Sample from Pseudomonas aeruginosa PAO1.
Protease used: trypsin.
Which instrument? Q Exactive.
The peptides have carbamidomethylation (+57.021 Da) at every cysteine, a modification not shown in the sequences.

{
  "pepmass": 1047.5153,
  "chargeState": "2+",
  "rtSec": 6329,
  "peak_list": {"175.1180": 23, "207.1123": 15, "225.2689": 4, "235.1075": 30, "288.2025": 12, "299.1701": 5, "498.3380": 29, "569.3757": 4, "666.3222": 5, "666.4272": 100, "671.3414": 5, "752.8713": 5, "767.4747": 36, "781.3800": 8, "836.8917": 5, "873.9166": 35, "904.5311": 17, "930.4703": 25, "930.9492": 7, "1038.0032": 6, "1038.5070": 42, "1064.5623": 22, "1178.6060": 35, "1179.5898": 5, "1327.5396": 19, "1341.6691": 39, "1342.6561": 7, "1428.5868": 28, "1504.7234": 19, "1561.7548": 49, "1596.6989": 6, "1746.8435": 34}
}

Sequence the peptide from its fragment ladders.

Precursor m/z 1047.5153 at 2+ works out to 2093.016 Da neutral mass.

y series | from C-terminus | start H2O + H+ (19.018):
y1 175.1180: +156.1002 = R
y2 288.2025: +113.0845 = L/I
y4 498.3380: +210.1355 = tentatively L/I + P, order unknown
y5 569.3757: +71.0377 = A
y6 666.4272: +97.0515 = P
y7 767.4747: +101.0475 = T
y8 904.5311: +137.0564 = H
y9 1064.5623: +160.0312 = C(+57.02)
y10 1178.6060: +114.0437 = N
y11 1341.6691: +163.0631 = Y
y12 1504.7234: +163.0543 = Y
y13 1561.7548: +57.0314 = G
y15 1746.8435: +185.0887 = tentatively A + N, or G + Q, order unknown
Last y -> MH+ (whole peptide): 347.18 = residues not identified by this step

b series, N-terminal residue first, counted from a proton (1.007):
b2 235.1075: +234.1002 = tentatively A + Y, or F + S, or H + P, order unknown
b? 1327.5396: +1092.4321 = residues not identified by this step
b? 1428.5868: +101.0472 = T

Across the two ladders, b 235.1075 to the complement of y 1746.8435: 113.08 = L/I

Reading, N- to C-terminus: [234.1002]L[185.0887]GYYNCHTPA[210.1355]LR (unresolved stretches are given as masses). L = Leu or Ile.

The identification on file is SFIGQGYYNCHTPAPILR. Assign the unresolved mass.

SF weighs 234.100, for the gap of 234.1002.
GQ weighs 185.080, for the gap of 185.0887.
PI weighs 210.137, for the gap of 210.1355.
Whole peptide: calculated 2093.015 Da, measured 2093.016.

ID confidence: 0.99
Annotation: 175.12 (y1), 207.11 (a2), 235.11 (b2), 288.20 (y2), 299.17 (IGQ internal), 498.34 (y4), 569.38 (y5), 666.43 (y6), 671.34 (y11++), 752.87 (y12++), 767.47 (y7), 781.38 (y13++), 836.89 (y14-NH3++), 873.92 (y15++), 904.53 (y8), 930.47 (y16++), 1038.51 (precursor-H2O++), 1064.56 (y9), 1178.61 (y10), 1327.54 (b11), 1341.67 (y11), 1428.59 (b12), 1504.72 (y12), 1561.75 (y13), 1596.70 (b14), 1746.84 (y15)